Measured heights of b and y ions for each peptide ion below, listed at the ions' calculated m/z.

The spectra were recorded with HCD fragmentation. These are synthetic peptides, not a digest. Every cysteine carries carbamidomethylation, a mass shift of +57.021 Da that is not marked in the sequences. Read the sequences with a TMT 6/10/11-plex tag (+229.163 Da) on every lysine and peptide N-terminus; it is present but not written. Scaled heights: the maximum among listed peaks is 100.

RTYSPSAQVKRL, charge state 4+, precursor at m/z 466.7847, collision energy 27
132.102 2 y_1
193.639 7 b_1²⁺
244.163 13 b_2²⁺
325.695 5 b_3²⁺
369.211 24 b_4²⁺
376.575 22 y_8³⁺
436.798 5 y_5²⁺
461.253 15 b_6²⁺
472.316 7 y_6²⁺
496.772 24 b_7²⁺
515.832 18 y_7²⁺
526.312 26 b_10³⁺
560.801 21 b_8²⁺
564.359 100 y_8²⁺
607.875 17 y_9²⁺
689.406 11 y_10²⁺
739.930 7 y_11²⁺

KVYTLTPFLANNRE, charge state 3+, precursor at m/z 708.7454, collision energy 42
148.060 4 y_1
294.218 41 b_1²⁺
302.146 2 y_5²⁺
304.162 6 y_2
343.752 49 b_2²⁺
418.204 8 y_3
425.284 83 b_3²⁺
475.807 100 b_4²⁺
480.749 1 y_8²⁺
532.247 9 y_4
532.349 42 b_5²⁺
582.873 38 b_6²⁺
587.428 26 b_1
603.284 23 y_5
631.400 2 b_7²⁺
686.497 10 b_2
704.934 7 b_8²⁺
716.369 26 y_6
761.476 1 b_9²⁺
849.560 10 b_3
863.437 18 y_7
950.608 10 b_4
960.490 46 y_8
1061.537 6 y_9
1063.692 4 b_5
1164.739 3 b_6
1174.621 5 y_10
1275.669 4 y_11
1438.733 2 y_12
1537.801 2 y_13

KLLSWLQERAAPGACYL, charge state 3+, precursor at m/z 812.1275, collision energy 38
132.102 34 y_1
294.218 38 b_1²⁺
295.165 85 y_2
350.760 74 b_2²⁺
407.302 77 b_3²⁺
450.818 96 b_4²⁺
455.196 15 y_3
543.857 51 b_5²⁺
587.428 57 b_1
600.399 45 b_6²⁺
664.429 43 b_7²⁺
680.307 43 y_6
700.512 26 b_2
728.950 30 b_8²⁺
751.344 6 y_7
807.001 47 b_9²⁺
813.596 21 b_3
842.519 45 b_10²⁺
878.038 89 b_11²⁺
900.628 21 b_4
926.564 9 b_12²⁺
955.075 79 b_13²⁺
990.593 100 b_14²⁺
1070.609 64 b_15²⁺
1107.525 11 y_10
1152.140 6 b_16²⁺
1199.792 6 b_6
1235.584 19 y_11
1348.668 19 y_12
1621.779 9 y_14

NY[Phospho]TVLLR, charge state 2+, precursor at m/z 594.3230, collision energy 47
175.119 100 y_1
288.203 17 y_2
301.205 3 y_5²⁺
344.213 22 b_1
401.287 10 y_3
500.355 5 y_4
587.243 20 b_2
601.403 3 y_5
688.290 29 b_3
787.359 17 b_4
844.433 2 y_6
900.443 4 b_5

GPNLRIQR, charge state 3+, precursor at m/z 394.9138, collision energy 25
175.119 86 y_1
208.634 9 y_3²⁺
286.685 4 y_4²⁺
287.192 57 b_1
303.178 32 y_2
384.244 64 b_2
416.262 81 y_3
440.782 25 b_6²⁺
448.775 11 y_7²⁺
498.287 86 b_3
504.811 100 b_7²⁺
611.371 22 b_4

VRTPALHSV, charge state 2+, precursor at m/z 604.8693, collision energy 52
118.086 28 y_1
205.118 15 y_2
329.239 98 b_1
342.177 30 y_3
342.224 13 b_4²⁺
377.742 35 b_5²⁺
485.340 59 b_2
586.387 13 b_3
683.440 41 b_4
754.477 100 b_5
867.561 17 b_6

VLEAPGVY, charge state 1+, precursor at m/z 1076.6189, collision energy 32
182.081 1 y_1
281.150 2 y_2
329.239 46 b_1
435.224 11 y_4
442.323 32 b_2
506.261 3 y_5
571.365 100 b_3
642.402 61 b_4
739.455 2 b_5
796.477 7 b_6
895.545 3 b_7

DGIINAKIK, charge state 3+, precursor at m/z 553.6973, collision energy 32
345.197 52 b_1
376.276 69 y_1
402.219 16 b_2
423.812 19 y_3²⁺
459.331 91 y_4²⁺
489.360 46 y_2
515.303 47 b_3
516.352 36 y_5²⁺
572.895 48 y_6²⁺
585.866 65 b_7²⁺
628.387 35 b_4
629.437 17 y_7²⁺
642.408 55 b_8²⁺
657.947 100 y_8²⁺
846.618 6 y_3
1031.698 7 y_5